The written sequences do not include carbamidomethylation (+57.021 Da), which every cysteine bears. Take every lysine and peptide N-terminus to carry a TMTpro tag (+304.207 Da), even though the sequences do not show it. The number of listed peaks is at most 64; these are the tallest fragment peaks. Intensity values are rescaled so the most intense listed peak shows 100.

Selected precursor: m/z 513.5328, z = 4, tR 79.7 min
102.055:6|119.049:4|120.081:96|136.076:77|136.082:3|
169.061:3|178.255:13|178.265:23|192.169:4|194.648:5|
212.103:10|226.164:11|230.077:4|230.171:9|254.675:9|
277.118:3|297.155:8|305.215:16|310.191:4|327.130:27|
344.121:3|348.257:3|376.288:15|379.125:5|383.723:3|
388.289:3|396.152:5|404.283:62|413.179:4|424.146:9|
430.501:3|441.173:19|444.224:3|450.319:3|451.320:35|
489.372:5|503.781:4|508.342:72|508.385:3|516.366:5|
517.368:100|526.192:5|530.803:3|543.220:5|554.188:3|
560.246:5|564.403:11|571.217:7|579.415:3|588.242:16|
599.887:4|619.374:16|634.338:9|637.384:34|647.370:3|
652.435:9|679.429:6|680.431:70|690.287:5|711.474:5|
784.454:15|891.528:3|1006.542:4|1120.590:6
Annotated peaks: immonium E 102.055, immonium F 120.081, immonium Y 136.076, internal-PN 212.103, y1++ 226.164, internal-ND 230.077, y2++ 254.675, internal-FE 277.118, cleaved tag 305.215, y3-H2O++ 310.191, internal-PND 327.130, internal-NDN 344.121, a1 376.288, y4-H2O++ 383.723, b1 404.283, internal-PNDN 441.173, y1 451.320, a2 489.372, y2 508.342, b2 517.368, internal-PNDNF 588.242, y3-H2O 619.374, y3 637.384, a3 652.435, b3 680.431, y4 784.454, b5 891.528, b7 1120.590
Potential peptides: {"VLYPNDNFFEGK": 0.99}
Mods: only the fixed ones; Formula: C84[13C]14H145N17[15N]4O26; Precursor error: +0.0 ppm; Bond coverage: 9 of 11; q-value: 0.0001; Neutral mass: 2050.102 Da; Stretches of unproven order: P4-N5, D6-N7

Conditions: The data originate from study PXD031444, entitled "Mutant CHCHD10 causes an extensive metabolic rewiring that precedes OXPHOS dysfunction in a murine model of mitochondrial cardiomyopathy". Species of origin: Mus musculus. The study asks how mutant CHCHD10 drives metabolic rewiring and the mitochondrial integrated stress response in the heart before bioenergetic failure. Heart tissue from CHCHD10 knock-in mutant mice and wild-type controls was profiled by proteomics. Conditions of this sample: material: heart. Proteolysis was carried out with trypsin. MS/MS on Orbitrap Fusion Lumos, fragmentation by HCD.